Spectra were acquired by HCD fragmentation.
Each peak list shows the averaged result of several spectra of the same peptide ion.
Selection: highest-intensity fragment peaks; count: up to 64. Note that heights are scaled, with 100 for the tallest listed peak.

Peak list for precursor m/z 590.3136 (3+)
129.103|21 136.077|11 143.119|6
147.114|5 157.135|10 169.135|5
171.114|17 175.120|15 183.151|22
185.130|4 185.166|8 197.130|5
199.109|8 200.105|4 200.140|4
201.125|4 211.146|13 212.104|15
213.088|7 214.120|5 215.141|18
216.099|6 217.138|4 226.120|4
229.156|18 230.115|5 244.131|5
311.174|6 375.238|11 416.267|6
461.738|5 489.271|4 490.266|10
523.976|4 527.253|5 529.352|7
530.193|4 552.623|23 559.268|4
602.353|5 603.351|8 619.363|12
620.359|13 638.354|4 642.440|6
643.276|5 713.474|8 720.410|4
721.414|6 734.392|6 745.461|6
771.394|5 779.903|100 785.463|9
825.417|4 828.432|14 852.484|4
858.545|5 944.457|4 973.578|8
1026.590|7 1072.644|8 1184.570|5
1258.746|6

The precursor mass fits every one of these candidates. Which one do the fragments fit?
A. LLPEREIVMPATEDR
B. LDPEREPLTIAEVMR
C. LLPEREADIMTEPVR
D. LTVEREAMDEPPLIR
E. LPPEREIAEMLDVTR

Answer: E (LPPEREIAEMLDVTR). Matching the b and y ions to the spectrum gives 2 for A, 2 for B, 2 for C, 3 for D and 8 for E.

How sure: secure
Marked peaks:
175.120,y1+
183.151,a2+
211.146,b2+
375.238,y3+
490.266,y4+
552.623,y14+++
603.351,y5+
734.392,y6+
771.394,y13-NH3++
779.903,y13++
828.432,y14++